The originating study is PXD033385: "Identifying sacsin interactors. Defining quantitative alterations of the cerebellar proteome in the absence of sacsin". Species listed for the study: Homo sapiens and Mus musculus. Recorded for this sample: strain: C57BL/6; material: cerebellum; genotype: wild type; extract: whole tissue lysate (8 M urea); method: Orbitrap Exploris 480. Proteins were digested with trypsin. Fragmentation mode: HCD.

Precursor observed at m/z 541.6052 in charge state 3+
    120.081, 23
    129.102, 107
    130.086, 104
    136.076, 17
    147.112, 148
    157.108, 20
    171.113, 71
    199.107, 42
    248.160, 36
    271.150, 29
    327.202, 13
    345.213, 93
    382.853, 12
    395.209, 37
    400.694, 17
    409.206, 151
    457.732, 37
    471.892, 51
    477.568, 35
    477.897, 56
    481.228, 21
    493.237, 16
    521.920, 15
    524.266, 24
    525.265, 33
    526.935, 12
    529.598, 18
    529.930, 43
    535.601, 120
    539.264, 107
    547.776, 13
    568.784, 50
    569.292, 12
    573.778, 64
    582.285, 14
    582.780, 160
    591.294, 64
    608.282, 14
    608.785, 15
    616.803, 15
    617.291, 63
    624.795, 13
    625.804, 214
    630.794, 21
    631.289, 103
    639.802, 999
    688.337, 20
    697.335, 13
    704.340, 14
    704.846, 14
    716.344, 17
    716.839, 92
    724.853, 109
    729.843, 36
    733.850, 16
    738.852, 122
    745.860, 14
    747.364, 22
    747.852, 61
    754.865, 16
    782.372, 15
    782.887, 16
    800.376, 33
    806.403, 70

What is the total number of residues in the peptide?
14 residues in total.

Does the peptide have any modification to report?
No, there is none to report.

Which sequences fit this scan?
RGGNRFEPYSNPTK
Est. probability: 99%
Close rivals: n/a

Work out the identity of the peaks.
120.081 -> Imm-F; 129.102 -> y1-18; 130.086 -> y1-17; 136.076 -> Imm-Y; 147.112 -> y1; 171.113 -> internal PT-28; 199.107 -> internal PT; 248.160 -> y2; 271.150 -> b3; 327.202 -> y3-18; 345.213 -> y3; 400.694 -> b7-17^2; 409.206 -> b7^2; 457.732 -> b8^2; 524.266 -> b5-17; 535.601 -> p-18^3; 539.264 -> b9^2; 573.778 -> b10-18^2; 582.780 -> b10^2; 630.794 -> b11-18^2; 631.289 -> b11-17^2; 639.802 -> b11^2; 724.853 -> y13-18^2; 729.843 -> b13-18^2; 733.850 -> y13^2; 738.852 -> b13^2; 800.376 -> b7-17; 806.403 -> y7

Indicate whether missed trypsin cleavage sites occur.
Yes; the enzyme missed 2, after R1 and R5.